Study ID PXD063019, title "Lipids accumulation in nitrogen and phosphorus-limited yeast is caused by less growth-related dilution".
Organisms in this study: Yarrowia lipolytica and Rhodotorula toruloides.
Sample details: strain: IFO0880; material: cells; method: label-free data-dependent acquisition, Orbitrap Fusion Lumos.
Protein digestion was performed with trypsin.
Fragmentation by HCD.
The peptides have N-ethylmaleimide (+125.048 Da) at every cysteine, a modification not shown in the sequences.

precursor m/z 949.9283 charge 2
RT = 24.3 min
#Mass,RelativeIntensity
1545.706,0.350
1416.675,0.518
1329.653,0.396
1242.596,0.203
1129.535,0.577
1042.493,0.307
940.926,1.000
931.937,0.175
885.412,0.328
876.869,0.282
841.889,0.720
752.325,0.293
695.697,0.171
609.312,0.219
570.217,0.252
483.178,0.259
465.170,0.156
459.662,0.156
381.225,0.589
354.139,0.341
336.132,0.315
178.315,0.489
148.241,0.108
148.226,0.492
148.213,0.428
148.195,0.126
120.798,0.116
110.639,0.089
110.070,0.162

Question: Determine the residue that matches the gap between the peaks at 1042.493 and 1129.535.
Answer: The gap amounts to 87.042; the matching residue is serine (S) at residue mass 87.032.

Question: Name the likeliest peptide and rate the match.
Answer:
- ESHESSLSSGTTSPMPHK (99%)

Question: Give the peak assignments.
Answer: 381.225 y3, 609.312 y5, 1042.493 y10, 1129.535 y11, 1242.596 y12, 1329.653 y13, 1416.675 y14, 1545.706 y15, 841.889 y16^2, 885.412 y17^2, 354.139 b3, 483.178 b4, 570.217 b5, 876.869 b17^2, 336.132 b3-H2O, 465.170 b4-H2O, 752.325 b7-H2O, 940.926 p-H2O^2, 110.070 immonium H

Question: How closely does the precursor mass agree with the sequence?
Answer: Expected m/z 949.9311; deviation -2.9 ppm.

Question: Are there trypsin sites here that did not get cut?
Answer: None were missed.

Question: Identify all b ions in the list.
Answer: b3, b4, b5 and b17.